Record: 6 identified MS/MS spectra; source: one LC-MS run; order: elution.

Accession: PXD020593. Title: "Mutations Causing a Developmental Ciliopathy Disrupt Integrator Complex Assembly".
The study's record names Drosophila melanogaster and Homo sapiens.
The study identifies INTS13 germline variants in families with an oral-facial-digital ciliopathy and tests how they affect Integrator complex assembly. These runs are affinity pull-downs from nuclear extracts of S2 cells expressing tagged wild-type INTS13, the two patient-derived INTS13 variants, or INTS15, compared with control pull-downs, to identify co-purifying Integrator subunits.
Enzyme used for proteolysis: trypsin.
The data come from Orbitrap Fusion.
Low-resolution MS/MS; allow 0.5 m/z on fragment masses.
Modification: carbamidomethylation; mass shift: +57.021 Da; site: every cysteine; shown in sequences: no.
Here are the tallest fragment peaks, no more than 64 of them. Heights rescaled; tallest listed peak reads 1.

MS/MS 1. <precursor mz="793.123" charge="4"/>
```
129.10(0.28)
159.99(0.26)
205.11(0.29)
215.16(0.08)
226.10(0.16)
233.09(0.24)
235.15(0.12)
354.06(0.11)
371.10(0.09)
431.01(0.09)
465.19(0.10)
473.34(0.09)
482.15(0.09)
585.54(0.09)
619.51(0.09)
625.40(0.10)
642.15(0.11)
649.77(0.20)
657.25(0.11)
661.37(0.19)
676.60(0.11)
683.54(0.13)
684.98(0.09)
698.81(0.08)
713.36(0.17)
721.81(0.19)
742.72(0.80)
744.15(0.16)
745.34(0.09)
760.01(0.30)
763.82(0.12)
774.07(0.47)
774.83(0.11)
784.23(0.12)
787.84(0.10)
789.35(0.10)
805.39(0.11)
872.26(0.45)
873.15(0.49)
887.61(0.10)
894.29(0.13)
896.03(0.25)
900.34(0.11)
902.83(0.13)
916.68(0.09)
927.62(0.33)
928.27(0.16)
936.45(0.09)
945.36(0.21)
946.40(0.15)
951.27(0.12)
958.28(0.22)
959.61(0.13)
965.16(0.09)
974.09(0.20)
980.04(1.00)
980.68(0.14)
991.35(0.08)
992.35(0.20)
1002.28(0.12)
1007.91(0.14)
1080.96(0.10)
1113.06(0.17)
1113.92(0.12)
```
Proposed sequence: MTSGSKPQQPQQQPVPHPSASNSSASGM(ox)SSK, probable
PTMs: oxidation on M28 | Backbone bonds with an ion: 5 of 30
Interpreted peaks:
- y16++, 774.07
- y18++ +PV, 872.26
- y19++ +Q, 936.45
- y22++ +PQQ, 1113.06
- y22+++, 742.72
- y29+++, 980.04
- b2+ +MT, 233.09
- b9+, 945.36
- b9++, 473.34
- b12++ +PQQ, 649.77
- y1-H2O+, 129.10
- b2-H2O+, 215.16
- a2+, 205.11
- y19-H2O++ or b9-H2O+, 927.62
- b9+ 13C, 946.40

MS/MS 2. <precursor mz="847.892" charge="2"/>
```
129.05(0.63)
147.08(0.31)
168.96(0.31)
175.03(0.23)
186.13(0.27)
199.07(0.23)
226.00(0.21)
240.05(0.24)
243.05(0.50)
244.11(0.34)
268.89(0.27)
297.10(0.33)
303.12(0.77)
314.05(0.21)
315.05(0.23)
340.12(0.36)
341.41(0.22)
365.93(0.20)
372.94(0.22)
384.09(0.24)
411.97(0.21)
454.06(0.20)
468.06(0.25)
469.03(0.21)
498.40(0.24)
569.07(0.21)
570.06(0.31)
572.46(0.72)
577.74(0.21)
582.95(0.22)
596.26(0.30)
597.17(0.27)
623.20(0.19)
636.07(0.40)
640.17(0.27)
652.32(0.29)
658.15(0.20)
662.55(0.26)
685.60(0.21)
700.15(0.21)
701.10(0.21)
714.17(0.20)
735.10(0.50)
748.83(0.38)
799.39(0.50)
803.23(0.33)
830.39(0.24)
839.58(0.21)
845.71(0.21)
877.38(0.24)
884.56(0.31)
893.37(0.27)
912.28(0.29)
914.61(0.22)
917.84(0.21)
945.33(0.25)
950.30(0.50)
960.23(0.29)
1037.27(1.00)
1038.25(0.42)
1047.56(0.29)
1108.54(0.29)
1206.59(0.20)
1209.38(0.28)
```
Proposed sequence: AGNAATTASGSAVSMDQR, secure
PTMs: none | Backbone bonds with an ion: 12 of 17
Interpreted peaks:
- y1+ +R, 175.03
- y2+ +Q, 303.12
- y5+ +SMD, 636.07
- y6+ +V, 735.10
- y8+ +SA, 893.37
- y9+ +G, 950.30
- y10+ +S, 1037.27
- y11+ +A, 1108.54
- y12+ +T, 1209.38
- b2+ +AG, 129.05
- b3+ +N, 243.05
- b4+ +A, 314.05
- b8+, 658.15
- b12+, 960.23
- b3-NH3+, 226.00
- b4-NH3+, 297.10
- b6-H2O+, 468.06
- b7-H2O+, 569.07
- b7-NH3+, 570.06
- b8-H2O+, 640.17
- y10+ 13C, 1038.25

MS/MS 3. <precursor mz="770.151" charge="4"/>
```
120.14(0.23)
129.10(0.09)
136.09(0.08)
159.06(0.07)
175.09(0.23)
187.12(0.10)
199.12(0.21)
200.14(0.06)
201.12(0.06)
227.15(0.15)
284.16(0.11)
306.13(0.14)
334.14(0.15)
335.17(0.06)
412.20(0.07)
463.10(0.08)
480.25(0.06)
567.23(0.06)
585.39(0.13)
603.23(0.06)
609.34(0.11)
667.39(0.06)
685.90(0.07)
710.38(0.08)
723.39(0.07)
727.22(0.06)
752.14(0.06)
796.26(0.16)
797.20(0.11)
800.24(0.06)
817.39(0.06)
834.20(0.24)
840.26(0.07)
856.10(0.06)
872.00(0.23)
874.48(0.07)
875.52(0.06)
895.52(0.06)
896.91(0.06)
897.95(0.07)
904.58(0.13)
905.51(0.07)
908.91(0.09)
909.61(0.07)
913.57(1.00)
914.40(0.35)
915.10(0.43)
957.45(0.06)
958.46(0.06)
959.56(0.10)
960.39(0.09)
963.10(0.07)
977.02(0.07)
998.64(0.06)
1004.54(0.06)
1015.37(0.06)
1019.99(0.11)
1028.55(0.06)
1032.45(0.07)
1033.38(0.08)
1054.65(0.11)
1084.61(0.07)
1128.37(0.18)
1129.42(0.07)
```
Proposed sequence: ILGLGAANLSENVPEGTHLHTLLCSGTFR, secure
PTMs: only the fixed ones | Backbone bonds with an ion: 14 of 28
Interpreted peaks:
- y1+ +R, 175.09
- y4+ +GTF, 480.25
- y5+ +S, 567.23
- y6+ +C, 727.22
- y7+ +L, 840.26
- y9+ +TL, 1054.65
- y16++, 913.57
- y16+++, 609.34
- y17++ +V, 963.10
- y18++ +N, 1019.99
- y19++ +E, 1084.61
- y20++ +S, 1128.37
- b2+ +IL, 227.15
- b3+ +G, 284.16
- b8+, 710.38
- y16-H2O++, 904.58
- a2+ or b4++, 199.12
- imm(F), 120.14

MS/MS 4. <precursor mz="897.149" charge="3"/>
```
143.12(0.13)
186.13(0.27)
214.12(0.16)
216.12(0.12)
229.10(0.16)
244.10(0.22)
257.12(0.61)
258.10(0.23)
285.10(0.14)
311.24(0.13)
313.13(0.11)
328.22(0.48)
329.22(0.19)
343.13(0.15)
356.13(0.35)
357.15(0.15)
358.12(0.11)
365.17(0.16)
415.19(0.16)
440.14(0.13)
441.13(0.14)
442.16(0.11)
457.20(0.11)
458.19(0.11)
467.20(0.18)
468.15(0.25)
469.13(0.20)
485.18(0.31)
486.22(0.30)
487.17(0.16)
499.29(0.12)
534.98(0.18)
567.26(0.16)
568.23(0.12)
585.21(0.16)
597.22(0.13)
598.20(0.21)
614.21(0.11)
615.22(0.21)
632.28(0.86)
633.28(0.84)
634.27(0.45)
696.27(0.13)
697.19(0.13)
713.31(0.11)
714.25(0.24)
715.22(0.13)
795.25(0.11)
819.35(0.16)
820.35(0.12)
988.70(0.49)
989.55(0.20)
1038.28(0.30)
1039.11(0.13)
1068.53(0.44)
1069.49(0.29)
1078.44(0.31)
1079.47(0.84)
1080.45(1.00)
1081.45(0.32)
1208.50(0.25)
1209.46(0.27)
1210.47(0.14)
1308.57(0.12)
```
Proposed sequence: NESQGVVPSPNASIQLPFIIVNTHK, probable
PTMs: none | Backbone bonds with an ion: 6 of 24
Interpreted peaks:
- y4+, 499.29
- y6++ +IV, 356.13
- y9+ +PFI, 1068.53
- y9++, 534.98
- y18++, 988.70
- y19++ +V, 1038.28
- b2+ +NE, 244.10
- b6+, 615.22
- b7+ +V, 714.25
- b3-H2O+, 313.13
- b4-H2O+, 441.13
- b6-H2O+, 597.22
- b7-H2O+, 696.27
- b7-NH3+, 697.19
- a2+, 216.12
- y5+ or b6-NH3+, 598.20
- b7+ 13C, 715.22
- y9+ 13C, 1069.49

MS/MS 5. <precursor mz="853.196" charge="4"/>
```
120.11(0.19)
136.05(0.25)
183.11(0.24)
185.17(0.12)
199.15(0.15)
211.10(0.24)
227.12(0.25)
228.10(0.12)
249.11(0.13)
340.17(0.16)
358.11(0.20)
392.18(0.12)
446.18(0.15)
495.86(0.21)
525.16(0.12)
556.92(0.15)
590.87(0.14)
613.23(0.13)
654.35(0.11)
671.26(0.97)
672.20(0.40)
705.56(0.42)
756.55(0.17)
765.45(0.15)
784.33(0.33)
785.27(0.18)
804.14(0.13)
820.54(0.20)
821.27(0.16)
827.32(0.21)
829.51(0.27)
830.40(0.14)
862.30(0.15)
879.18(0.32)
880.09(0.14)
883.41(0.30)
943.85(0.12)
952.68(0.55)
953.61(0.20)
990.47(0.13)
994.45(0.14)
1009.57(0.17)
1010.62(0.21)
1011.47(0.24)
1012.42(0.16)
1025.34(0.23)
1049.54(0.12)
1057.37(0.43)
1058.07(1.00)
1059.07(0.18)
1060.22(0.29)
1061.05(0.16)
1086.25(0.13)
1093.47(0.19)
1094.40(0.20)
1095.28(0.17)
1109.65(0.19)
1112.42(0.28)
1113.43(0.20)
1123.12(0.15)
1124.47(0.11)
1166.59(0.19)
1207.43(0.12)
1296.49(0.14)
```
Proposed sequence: SDLFFHDYSLAPLFVQQNYLQVLPQGNKK, secure
PTMs: none | Backbone bonds with an ion: 15 of 28
Interpreted peaks:
- y4+, 446.18
- y6+ +PQ, 671.26
- y7+ +L, 784.33
- y8+ +V, 883.41
- y9+ +Q, 1011.47
- y10+ +L, 1124.47
- y13++ +QNY, 765.45
- y14++ +Q, 829.51
- y15++ +V, 879.18
- y16++ +F, 952.68
- y18++ +PL, 1058.07
- y18+++, 705.56
- y19++ +A, 1093.47
- b7+, 862.30
- b8+ +Y, 1025.34
- b9+ +S, 1112.42
- b9++, 556.92
- b10++ +L, 613.23
- b11+ +A, 1296.49
- b14++ +PLF, 827.32
- y9-NH3+, 994.45
- b9-H2O+, 1094.40
- b10-H2O+, 1207.43
- imm(F), 120.11
- imm(Y), 136.05
- y6+ 13C, 672.20
- y7+ 13C, 785.27
- y9+ 13C, 1012.42
- b9-H2O+ 13C, 1095.28
- b9+ 13C, 1113.43

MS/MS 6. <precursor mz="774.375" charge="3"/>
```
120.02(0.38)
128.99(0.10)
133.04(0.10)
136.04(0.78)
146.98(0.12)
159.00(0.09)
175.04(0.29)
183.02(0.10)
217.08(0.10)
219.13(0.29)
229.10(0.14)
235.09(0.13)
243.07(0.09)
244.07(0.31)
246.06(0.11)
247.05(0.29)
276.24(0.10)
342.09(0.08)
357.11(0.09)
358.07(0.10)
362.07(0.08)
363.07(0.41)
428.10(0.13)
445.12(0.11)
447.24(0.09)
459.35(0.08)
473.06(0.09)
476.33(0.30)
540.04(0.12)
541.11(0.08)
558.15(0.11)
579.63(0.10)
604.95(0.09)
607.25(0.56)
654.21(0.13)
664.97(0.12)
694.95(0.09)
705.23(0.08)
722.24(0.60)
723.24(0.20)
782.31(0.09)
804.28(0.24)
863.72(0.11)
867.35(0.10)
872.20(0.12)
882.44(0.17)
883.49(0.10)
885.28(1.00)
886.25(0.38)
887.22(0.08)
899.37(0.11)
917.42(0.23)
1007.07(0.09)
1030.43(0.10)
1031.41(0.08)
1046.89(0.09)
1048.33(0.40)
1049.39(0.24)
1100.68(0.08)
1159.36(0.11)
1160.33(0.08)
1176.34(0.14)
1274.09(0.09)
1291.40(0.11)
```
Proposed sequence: FVLSNQDLIDQYYDMLSTR, secure
PTMs: none | Backbone bonds with an ion: 13 of 18
Interpreted peaks:
- y1+ +R, 175.04
- y3+ +ST, 363.07
- y4+ +L, 476.33
- y5+ +M, 607.25
- y6+ +D, 722.24
- y7+ +Y, 885.28
- y8+ +Y, 1048.33
- y9+ +Q, 1176.34
- y10+ +D, 1291.40
- b2+ +FV, 247.05
- b4+ +LS, 447.24
- b7+ +NQD, 804.28
- b8+ +L, 917.42
- b9+ +I, 1030.43
- y6-NH3+, 705.23
- y7-H2O+, 867.35
- b2-H2O+, 229.10
- b3-H2O+, 342.09
- b8-H2O+, 899.37
- a2+, 219.13
- imm(F), 120.02
- imm(Y), 136.04
- y6+ 13C, 723.24
- y7+ 13C, 886.25
- b9+ 13C, 1031.41
- y8+ 13C, 1049.39